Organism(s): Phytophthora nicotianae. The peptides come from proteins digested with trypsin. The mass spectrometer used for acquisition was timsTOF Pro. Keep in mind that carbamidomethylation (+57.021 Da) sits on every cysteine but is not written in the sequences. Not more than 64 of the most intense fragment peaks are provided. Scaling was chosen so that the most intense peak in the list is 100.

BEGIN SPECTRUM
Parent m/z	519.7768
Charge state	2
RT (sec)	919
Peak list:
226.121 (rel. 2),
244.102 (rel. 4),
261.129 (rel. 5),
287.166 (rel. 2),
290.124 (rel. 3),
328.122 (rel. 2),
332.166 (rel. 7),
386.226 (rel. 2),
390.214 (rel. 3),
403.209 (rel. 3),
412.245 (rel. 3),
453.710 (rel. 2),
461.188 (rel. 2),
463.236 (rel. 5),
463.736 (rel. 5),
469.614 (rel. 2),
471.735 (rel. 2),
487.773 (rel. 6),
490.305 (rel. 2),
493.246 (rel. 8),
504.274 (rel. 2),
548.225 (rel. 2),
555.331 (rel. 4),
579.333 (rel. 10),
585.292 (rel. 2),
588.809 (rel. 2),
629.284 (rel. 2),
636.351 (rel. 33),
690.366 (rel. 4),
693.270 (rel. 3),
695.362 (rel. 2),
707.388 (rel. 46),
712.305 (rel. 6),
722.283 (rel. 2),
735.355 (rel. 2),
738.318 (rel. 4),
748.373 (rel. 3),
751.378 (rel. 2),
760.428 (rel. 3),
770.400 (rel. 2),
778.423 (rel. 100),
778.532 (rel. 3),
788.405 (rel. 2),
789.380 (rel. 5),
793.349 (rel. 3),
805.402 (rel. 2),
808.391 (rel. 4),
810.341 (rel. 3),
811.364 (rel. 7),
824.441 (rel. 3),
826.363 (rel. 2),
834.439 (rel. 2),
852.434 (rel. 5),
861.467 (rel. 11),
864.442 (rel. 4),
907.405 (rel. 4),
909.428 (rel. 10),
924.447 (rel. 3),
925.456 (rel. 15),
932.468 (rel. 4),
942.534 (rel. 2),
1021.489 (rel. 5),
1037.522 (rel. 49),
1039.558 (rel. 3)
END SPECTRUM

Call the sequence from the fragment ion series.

For the precursor at m/z 519.7768 in charge state 2+, the neutral mass is 1037.539 Da.

y-ion ladder, read starting at the C-terminus, from H2O plus a proton (19.018):
y 579.333: +560.315 = residues left unassigned
y 636.351: +57.018 = G
y 707.388: +71.037 = A
y 778.423: +71.035 = A
y 925.456: +147.033 = M(+15.99)
MH+ - last y ion: 113.09 = L/I

From the N-terminus, the b series, with one proton (1.007) as its origin:
b2 261.129: +260.122 = a gap that may be L/I + M(+15.99), or P + Y (this step gives no order)
b3 332.166: +71.037 = A
b4 403.209: +71.043 = A
b 864.442: +461.233 = residues left unassigned
What remains between the final b ion and the whole peptide (MH+, less water)? 156.09 = R

The complement of y 579.333 lies 404.22 from b 864.442: residues left unassigned

What the steps support is LM(ox)AAG[404.22 Da]R; they leave the rest open. I and L are not distinguished.

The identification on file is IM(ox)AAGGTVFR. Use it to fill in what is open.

Gap 404.22 -> GTVF (404.206)
The peptide's calculated mass is 1037.533 Da.

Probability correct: 99%
Ion assignments:
| m/z | ion |
|---|---|
| 261.13 | b2 |
| 332.17 | b3 |
| 403.21 | b4 |
| 463.24 | y9^2 |
| 463.74 | y9^2+i |
| 579.33 | y5 |
| 636.35 | y6 |
| 690.37 | y7-NH3 |
| 707.39 | y7 |
| 760.43 | y8-H2O |
| 778.42 | y8 |
| 861.47 | y9-CH4SO |
| 864.44 | b9 |
| 925.46 | y9 |